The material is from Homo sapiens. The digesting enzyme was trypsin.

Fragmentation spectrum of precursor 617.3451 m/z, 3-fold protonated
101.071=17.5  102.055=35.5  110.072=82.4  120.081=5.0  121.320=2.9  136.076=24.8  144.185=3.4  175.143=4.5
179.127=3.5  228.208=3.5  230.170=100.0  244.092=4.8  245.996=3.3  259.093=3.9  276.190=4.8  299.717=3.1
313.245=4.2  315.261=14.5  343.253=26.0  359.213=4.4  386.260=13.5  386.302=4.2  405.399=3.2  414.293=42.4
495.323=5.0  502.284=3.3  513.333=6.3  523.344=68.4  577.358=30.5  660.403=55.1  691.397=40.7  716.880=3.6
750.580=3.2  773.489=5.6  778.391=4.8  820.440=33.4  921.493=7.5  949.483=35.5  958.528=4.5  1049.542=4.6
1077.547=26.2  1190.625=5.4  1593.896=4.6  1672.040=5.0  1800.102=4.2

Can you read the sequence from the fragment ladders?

The precursor, m/z 617.3451 with charge state 3+, has neutral mass 1849.013 Da.

Here is the y series, read from the C-terminus and starting from water plus a proton (19.018):
y2 523.344: +504.326 = possibly F + K(+229.16)
y3 660.403: +137.059 = H
y4 773.489: +113.086 = L/I
Whole peptide (MH+) minus the last y ion: 1076.53 = a gap (residues unknown)

The b-ion series, read from the N-terminus, with a start of 1.007 (one proton):
b1 343.253: +342.246 = L/I with the terminal +229.16
b2 414.293: +71.040 = A
b3 577.358: +163.065 = Y
b4 691.397: +114.039 = N
b5 820.440: +129.043 = E
b6 949.483: +129.043 = E
b7 1077.547: +128.064 = Q
b8 1190.625: +113.078 = L/I
From: last b ion; to: whole peptide (MH+ - H2O); difference: 641.39 = a gap (residues unknown)

These singly charged ions give only part of the sequence: [+229.1629]-LAYNEEQLH(504.326 Da). Mass does not tell L from I, so L stands for either.

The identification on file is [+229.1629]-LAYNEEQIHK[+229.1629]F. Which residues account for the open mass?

The gap of 504.326 is K[+229.1629]F, calculated 504.326.
Peptide mass: 1849.014 Da (calculated).

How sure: firm
Peak identities:
101.071: immonium Q
102.055: immonium E
110.072: immonium H
120.081: immonium F
136.076: immonium Y
230.170: intact tag
244.092: NE internal
259.093: EE internal
315.261: a(1)
343.253: b(1)
414.293: b(2)
495.323: HK[+229.1629] internal
523.344: y(2)
577.358: b(3)
660.403: y(3)
691.397: b(4)
773.489: y(4)
820.440: b(5)
921.493: a(6)
949.483: b(6)
1049.542: a(7)
1077.547: b(7)
1190.625: b(8)